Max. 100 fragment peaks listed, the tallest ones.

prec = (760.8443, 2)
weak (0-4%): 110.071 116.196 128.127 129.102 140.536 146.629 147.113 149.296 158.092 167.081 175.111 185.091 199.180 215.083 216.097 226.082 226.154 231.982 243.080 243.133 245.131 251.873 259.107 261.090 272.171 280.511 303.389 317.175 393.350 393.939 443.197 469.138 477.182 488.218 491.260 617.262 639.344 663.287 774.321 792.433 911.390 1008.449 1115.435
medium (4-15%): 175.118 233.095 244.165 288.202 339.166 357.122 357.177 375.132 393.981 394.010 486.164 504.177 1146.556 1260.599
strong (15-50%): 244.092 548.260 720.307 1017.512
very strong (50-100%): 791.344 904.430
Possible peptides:
#1 EMNELIAGDNC[+57.0215]VR, very strong, 99%
Elemental formula: C60H101N19O23S2
Precursor mass error: -1.2 ppm
Cleavages seen: 9 of 12
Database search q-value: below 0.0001
Observed mass: 1519.674 Da
Marked peaks: 158.092 -> y1-NH3, 175.118 -> y1, 216.097 -> internal NE-CO, 226.082 -> internal NE-H2O, 233.095 -> a2, 243.080 -> b2-H2O, 243.133 -> internal EL, 244.092 -> internal NE, 261.090 -> b2, 339.166 -> internal NEL-H2O, 357.122 -> b3-H2O, 357.177 -> internal NEL, 375.132 -> b3, 486.164 -> b4-H2O, 488.218 -> internal MNEL, 504.177 -> b4, 548.260 -> y4, 617.262 -> b5, 663.287 -> y5, 720.307 -> y6, 774.321 -> y7-NH3, 791.344 -> y7, 904.430 -> y8, 1017.512 -> y9, 1146.556 -> y10, 1260.599 -> y11

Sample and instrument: Sample: Schistosoma mansoni. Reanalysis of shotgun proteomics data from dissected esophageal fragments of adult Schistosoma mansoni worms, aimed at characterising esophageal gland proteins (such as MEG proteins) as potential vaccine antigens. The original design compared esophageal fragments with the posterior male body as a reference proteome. Sample conditions: material: esophageal fragment of adult worm; time: adult, 45 days after mouse infection. Protein digestion was performed with trypsin. Spectra from Q Exactive HF.